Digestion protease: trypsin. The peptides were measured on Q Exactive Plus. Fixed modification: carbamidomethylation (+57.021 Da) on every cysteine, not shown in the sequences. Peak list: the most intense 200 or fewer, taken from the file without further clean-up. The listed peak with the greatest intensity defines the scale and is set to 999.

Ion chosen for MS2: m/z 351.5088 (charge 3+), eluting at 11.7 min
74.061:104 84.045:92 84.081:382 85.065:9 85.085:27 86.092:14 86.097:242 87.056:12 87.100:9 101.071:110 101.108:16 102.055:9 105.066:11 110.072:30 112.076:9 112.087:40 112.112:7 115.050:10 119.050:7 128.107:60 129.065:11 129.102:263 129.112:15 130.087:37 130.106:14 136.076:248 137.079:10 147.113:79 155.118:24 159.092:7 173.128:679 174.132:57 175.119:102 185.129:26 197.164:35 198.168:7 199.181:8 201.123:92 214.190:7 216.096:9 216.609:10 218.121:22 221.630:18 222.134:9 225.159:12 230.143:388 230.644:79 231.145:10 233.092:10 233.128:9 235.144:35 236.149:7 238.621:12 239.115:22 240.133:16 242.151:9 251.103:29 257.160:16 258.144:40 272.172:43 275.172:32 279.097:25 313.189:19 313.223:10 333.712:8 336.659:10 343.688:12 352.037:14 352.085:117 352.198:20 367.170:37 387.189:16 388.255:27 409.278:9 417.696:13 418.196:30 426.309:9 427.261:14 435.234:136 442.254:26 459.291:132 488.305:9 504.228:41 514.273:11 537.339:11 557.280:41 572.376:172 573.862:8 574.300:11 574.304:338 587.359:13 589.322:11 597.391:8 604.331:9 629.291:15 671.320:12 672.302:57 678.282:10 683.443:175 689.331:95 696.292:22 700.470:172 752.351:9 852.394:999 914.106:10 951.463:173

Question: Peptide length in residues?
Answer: The peptide has 9 residues.

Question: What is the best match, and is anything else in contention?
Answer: TVYDDGARR
Certainty: 99%

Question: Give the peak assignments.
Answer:
175.119	y1
230.143	y4++
574.304	y5
689.331	y6
852.394	y7
951.463	y8
201.123	b2
442.254	y4-NH3
221.630	y4-NH3++
557.280	y5-NH3
671.320	y6-H2O
672.302	y6-NH3
336.659	y6-NH3++
417.696	y7-H2O++
74.061	a1
173.128	a2
101.071	internal GA-CO
129.065	internal GA
251.103	internal YD-CO
279.097	internal YD
112.087	Imm-R-NH3
129.112	Imm-R
136.076	Imm-Y
137.079	Imm-Y iso1
174.132	a2 iso1
222.134	y4-NH3++ iso1
230.644	y4++ iso1
231.145	y4++ iso2

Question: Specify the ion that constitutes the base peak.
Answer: At m/z 852.394: y7, corresponding to the last 7 residues (YDDGARR), charge 1+.

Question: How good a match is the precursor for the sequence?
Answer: Compared with the calculated m/z (351.5088), the error amounts to -0.1 ppm.

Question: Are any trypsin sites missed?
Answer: Missed sites: 1, after R8.